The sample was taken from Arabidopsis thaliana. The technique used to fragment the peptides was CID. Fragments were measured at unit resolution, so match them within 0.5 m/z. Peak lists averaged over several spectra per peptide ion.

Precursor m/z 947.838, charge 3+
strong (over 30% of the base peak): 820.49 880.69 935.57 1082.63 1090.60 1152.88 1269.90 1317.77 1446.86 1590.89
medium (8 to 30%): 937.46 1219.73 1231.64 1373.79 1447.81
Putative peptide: [+304.2054]-ATTNVWLQVEGQQFDPNASK[+304.2054] (highly likely, 90%)
Mods: an iTRAQ 8-plex tag on the N-terminus and an iTRAQ 8-plex tag on K20
Monoisotopic mass: 2840.4918 Da
Matched intensity: 78%
Bond coverage: 7 of 19
Protein's organism: Arabidopsis thaliana
Annotation: 820.49 y_5+, 880.69 b_13++, 935.57 y_6+, 1152.88 b_18++, 1082.63 y_7+, 1090.60 b_7+, 1317.77 b_9+, 1446.86 b_10+, 1447.81 b_10+ isotope